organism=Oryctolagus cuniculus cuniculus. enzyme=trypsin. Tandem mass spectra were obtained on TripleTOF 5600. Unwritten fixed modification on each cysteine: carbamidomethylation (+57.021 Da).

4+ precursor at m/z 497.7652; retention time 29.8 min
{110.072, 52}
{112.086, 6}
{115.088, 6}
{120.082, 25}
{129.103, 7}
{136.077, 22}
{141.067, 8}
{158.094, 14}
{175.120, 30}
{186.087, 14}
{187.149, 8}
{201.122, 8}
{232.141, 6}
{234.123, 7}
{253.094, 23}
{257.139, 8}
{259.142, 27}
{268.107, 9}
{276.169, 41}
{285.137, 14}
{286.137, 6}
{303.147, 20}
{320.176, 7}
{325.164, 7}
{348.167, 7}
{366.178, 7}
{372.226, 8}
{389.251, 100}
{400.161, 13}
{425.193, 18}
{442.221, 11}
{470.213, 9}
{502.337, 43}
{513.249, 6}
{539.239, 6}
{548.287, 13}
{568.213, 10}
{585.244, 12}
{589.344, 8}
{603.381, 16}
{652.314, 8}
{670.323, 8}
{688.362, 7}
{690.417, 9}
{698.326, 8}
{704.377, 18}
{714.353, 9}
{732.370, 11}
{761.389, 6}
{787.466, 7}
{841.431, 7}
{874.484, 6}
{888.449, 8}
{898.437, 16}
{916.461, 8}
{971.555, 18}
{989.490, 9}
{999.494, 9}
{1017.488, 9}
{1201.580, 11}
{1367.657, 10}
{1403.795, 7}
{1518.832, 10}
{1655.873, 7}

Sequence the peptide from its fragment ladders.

The precursor's neutral mass is 1987.032 Da, given m/z 497.7652 and charge 4+.

For the y series, read from the C-terminus and start from water plus a proton (19.018):
y1 175.120: +156.102 = R
y2 276.169: +101.049 = T
y3 389.251: +113.082 = L/I
y4 502.337: +113.086 = L/I
y5 603.381: +101.044 = T
y6 690.417: +87.036 = S
y7 787.466: +97.049 = P
y8 874.484: +87.018 = S
y9 971.555: +97.071 = P
y? 1403.795: +432.240 = residues not identified by this step
y? 1518.832: +115.037 = D
y? 1655.873: +137.041 = H
Last y ion to MH+: 332.17 = residues not identified by this step

The b series goes from the N-terminus, and its starting value is a proton (1.007):
b2 186.087: +185.080 = a gap consistent with A + N, or G + Q
b4 470.213: +284.126 = a gap consistent with F + H
b5 585.244: +115.031 = D
b6 698.326: +113.082 = L/I
b8 1017.488: +319.162 = a gap consistent with R + Y
b10 1201.580: +184.092 = a gap consistent with P + S

From b 186.087, y 1655.873 and the neutral mass: 147.09 = F

What the steps support is [gap 185.080]FHDL[gap 319.162]PSPSTLLTR; they leave the rest open. Mass does not tell L from I, so L stands for either.

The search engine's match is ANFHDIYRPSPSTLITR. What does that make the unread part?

185.080 = AN (calculated 185.080)
319.162 = YR (calculated 319.164)
The peptide's calculated mass is 1987.028 Da.

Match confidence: very strong, 99%
Assignments: 110.072 = imm(H), 112.086 = imm(R-NH3), 120.082 = imm(F), 136.077 = imm(Y), 158.094 = a2, 175.120 = y1, 186.087 = b2, 253.094 = internal HD, 257.139 = internal FH-CO, 259.142 = y2-NH3, 276.169 = y2, 285.137 = internal FH, 366.178 = internal HDI, 372.226 = y3-NH3, 389.251 = y3, 400.161 = internal FHD, 442.221 = a4, 470.213 = b4, 502.337 = y4, 513.249 = internal FHDI, 548.287 = internal DIYR, 568.213 = b5-NH3, 585.244 = b5, 603.381 = y5, 690.417 = y6, 698.326 = b6, 787.466 = y7, 874.484 = y8, 971.555 = y9, 989.490 = a8, 999.494 = b8-H2O, 1017.488 = b8, 1201.580 = b10, 1367.657 = b12-H2O, 1403.795 = y12, 1518.832 = y13, 1655.873 = y14